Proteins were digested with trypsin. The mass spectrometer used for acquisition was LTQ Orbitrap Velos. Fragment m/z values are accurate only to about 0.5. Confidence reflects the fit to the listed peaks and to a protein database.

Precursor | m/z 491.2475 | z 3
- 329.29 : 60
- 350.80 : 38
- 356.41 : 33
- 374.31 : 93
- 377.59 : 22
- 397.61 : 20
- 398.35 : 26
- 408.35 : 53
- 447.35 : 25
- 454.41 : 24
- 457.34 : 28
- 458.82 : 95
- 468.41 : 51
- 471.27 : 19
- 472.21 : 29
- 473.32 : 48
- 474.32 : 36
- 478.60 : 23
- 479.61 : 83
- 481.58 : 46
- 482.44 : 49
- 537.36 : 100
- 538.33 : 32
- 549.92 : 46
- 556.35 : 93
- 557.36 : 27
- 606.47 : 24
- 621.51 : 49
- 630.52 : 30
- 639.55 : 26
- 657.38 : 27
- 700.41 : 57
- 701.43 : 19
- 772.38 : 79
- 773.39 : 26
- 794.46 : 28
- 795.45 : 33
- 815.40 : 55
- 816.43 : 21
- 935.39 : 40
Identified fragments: y3 +LNK (374.31), y4 +Y (537.36), y5 +Y (700.41), y6 +D (815.40), y6(2+) (408.35), y7(2+) +T (458.82), y10(2+) +DEV (630.52), b4 (457.34), b5 +V (556.35), b6 +T (657.38), b6(2+) (329.29), b7 +D (772.38), b8 +Y (935.39), b8(2+) (468.41), b9(2+) +Y (549.92), b10(2+) +L (606.47), y4 13C (538.33), b5 13C (557.36), y5 13C (701.43), b7 13C (773.39), y6 13C (816.43)
Matches:
1) VLDEVTDYYLNK: 0.99
Elemental formula: C67H102N14O23
Mass error: -2.4 ppm
Bond coverage: 8 of 11
Residues the ladder does not order: V1-L2, D3-E4, N11-K12